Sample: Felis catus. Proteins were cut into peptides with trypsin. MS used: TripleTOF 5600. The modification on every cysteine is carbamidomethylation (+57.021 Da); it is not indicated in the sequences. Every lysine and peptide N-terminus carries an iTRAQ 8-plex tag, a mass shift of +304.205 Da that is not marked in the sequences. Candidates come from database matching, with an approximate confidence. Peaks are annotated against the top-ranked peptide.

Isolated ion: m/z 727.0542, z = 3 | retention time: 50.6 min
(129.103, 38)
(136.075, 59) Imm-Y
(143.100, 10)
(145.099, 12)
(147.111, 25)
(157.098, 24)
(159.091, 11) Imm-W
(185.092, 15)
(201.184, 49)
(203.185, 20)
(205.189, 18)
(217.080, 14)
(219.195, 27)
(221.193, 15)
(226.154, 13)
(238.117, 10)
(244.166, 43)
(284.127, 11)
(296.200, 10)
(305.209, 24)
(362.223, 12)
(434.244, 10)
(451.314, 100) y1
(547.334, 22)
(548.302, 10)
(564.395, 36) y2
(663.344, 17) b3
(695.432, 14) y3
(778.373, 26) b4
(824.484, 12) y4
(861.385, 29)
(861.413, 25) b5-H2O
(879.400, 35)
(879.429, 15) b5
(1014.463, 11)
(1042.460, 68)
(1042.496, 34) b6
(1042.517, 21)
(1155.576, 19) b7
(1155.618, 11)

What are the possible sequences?
1. GWDDTYILSEMLK, high

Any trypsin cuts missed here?
Missed cleavages: none.

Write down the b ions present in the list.
b3, b4, b5, b6 and b7.